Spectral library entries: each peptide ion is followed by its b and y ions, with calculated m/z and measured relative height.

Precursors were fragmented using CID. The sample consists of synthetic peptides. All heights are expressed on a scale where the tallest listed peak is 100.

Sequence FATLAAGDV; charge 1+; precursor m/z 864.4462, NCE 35
432.209 10 y5
433.245 5 b4
504.282 19 b5
545.293 6 y6
575.319 24 b6
632.340 16 b7
646.341 11 y7
717.378 3 y8
747.367 100 b8

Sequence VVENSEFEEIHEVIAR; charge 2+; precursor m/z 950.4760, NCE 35
359.240 16 y3
442.230 3 b4
458.309 23 y4
529.262 3 b5
587.351 34 y5
621.828 6 y10 2+
658.304 5 b6
686.349 3 y11 2+
721.825 2 b12 2+
724.410 100 y6
729.865 11 y12 2+
786.886 46 y13 2+
805.373 4 b7
827.902 2 b14 2+
837.494 46 y7
851.408 69 y14 2+
863.420 1 b15 2+
900.942 18 y15 2+
934.415 5 b8
966.537 52 y8
1063.458 12 b9
1095.579 59 y9
1176.542 11 b10
1242.648 89 y10
1313.601 26 b11
1371.690 28 y11
1442.643 26 b12
1458.722 19 y12
1541.712 25 b13
1572.765 10 y13
1654.796 19 b14
1701.808 8 y14
1725.833 12 b15

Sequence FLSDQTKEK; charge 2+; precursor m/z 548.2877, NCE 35
261.160 26 b2
276.155 5 y2
348.192 8 b3
374.695 4 y6 2+
404.250 5 y3
410.714 5 b7 2+
418.211 11 y7 2+
463.219 9 b4
474.753 98 y8 2+
475.235 51 b8 2+
505.298 21 y4
591.277 17 b5
633.357 5 y5
692.325 12 b6
748.384 11 y6
820.420 6 b7
835.416 47 y7
948.500 100 y8
949.463 61 b8

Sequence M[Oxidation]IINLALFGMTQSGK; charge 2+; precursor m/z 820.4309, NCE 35
261.127 4 b2
291.166 8 y3
374.211 17 b3
419.225 8 y4
428.205 5 y8 2+
488.254 11 b4
520.273 28 y5
576.808 2 y11 2+
601.338 39 b5
633.829 2 y12 2+
651.313 23 y6
672.375 29 b6
690.371 9 y13 2+
708.334 100 y7
746.913 7 y14 2+
785.459 39 b7
855.403 86 y8
932.527 47 b8
968.487 60 y9
989.549 17 b9
1039.524 84 y10
1120.589 21 b10
1152.608 20 y11
1221.637 10 b11
1266.651 40 y12
1349.696 9 b12
1379.735 25 y13
1436.728 6 b13
1492.819 3 y14
1493.749 2 b14

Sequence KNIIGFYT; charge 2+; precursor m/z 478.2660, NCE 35
283.129 14 y2
356.229 5 b3
418.737 5 b7 2+
469.313 100 b4
487.219 9 y4
526.335 3 b5
600.303 6 y5
673.403 22 b6
836.466 25 b7

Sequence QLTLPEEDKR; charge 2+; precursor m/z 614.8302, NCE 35
175.119 3 y1
242.150 8 b2
303.214 55 y2
343.198 5 b3
387.193 8 y6 2+
418.241 3 y3
443.735 4 y7 2+
456.282 6 b4
494.259 12 y8 2+
527.774 1 b9 2+
547.283 4 y4
550.801 6 y9 2+
553.334 2 b5
676.326 2 y5
773.379 100 y6
811.420 1 b7
886.463 13 y7
926.447 19 b8
987.511 28 y8
1054.542 3 b9
1100.595 2 y9

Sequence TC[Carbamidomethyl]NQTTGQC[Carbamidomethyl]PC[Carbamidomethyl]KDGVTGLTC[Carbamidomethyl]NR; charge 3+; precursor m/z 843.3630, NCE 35
262.086 3 b2
289.162 2 y2
376.129 2 b3
411.200 1 y7 2+
449.193 3 y3
489.245 2 y9 2+
504.187 9 b4
546.759 3 y10 2+
550.240 19 y4
605.235 6 b5
610.806 3 y11 2+
663.324 17 y5
706.282 3 b6
720.346 38 y6
739.348 35 y13 2+
763.304 4 b7
776.303 10 b13 2+
804.814 9 b14 2+
819.363 40 y14 2+
821.393 100 y7
854.348 6 b15 2+
883.393 3 y15 2+
891.362 5 b8
904.872 11 b16 2+
911.903 53 y16 2+
920.462 8 y8
933.382 6 b17 2+
962.427 40 y17 2+
977.483 16 y9
989.924 7 b18 2+
1012.951 62 y18 2+
1040.448 8 b19 2+
1051.393 11 b9
1076.980 11 y19 2+
1092.510 9 y10
1134.002 96 y20 2+
1148.446 2 b10
1177.485 3 b21 2+
1220.605 2 y11
1308.477 2 b11

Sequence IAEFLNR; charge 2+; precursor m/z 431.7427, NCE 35
175.119 2 y1
185.128 33 b2
289.162 12 y2
314.171 14 b3
339.682 3 y5 2+
375.201 2 y6 2+
402.246 18 y3
461.239 7 b4
549.314 35 y4
574.324 5 b5
678.357 100 y5
688.366 1 b6
749.394 19 y6

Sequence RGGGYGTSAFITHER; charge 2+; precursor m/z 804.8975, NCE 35
304.162 5 y2
368.672 10 b8 2+
441.220 15 y3
477.725 5 b10 2+
491.236 5 b5
534.267 5 b11 2+
542.268 25 y4
548.258 5 b6
559.783 10 y10 2+
584.791 10 b12 2+
641.315 10 y11 2+
649.305 10 b7
653.320 25 b13 2+
655.352 25 y5
669.826 5 y12 2+
698.336 5 y13 2+
717.842 75 b14 2+
726.847 35 y14 2+
736.337 15 b8
807.374 5 b9
873.458 20 y7
954.443 30 b10
960.490 20 y8
1061.537 5 y9
1067.527 45 b11
1118.559 20 y10
1168.575 70 b12
1305.633 35 b13
1395.665 20 y13
1434.676 100 b14
1452.687 45 y14

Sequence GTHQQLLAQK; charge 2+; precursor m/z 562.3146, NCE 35
275.171 7 y2
296.135 6 b3
346.208 22 y3
414.751 2 y7 2+
424.194 13 b4
425.233 4 b8 2+
459.293 14 y4
483.280 100 y8 2+
489.262 4 b9 2+
533.804 15 y9 2+
572.377 8 y5
665.337 16 b6
700.435 27 y6
778.421 26 b7
828.494 21 y7
849.458 20 b8
965.553 3 y8
977.516 20 b9

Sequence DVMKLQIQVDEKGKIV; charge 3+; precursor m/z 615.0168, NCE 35
215.103 24 b2
231.170 12 y2
272.694 3 y5 2+
337.216 10 y6 2+
346.143 3 b3
358.194 7 b6 2+
359.265 5 y3
394.729 5 y7 2+
414.736 3 b7 2+
416.287 15 y4
444.263 10 y8 2+
474.238 12 b4
478.765 25 b8 2+
508.293 12 y9 2+
528.299 19 b9 2+
544.382 46 y5
564.835 78 y10 2+
585.813 15 b10 2+
587.322 69 b5
628.864 7 y11 2+
650.334 2 b11 2+
673.424 10 y6
685.406 31 y12 2+
714.382 8 b12 2+
715.381 29 b6
742.893 31 b13 2+
749.454 37 y13 2+
788.451 36 y7
806.940 92 b14 2+
814.974 100 y14 2+
828.465 25 b7
863.482 42 b15 2+
864.508 12 y15 2+
887.520 29 y8
956.523 19 b8
1015.578 8 y9
1055.592 5 b9
1170.619 10 b10
1299.661 3 b11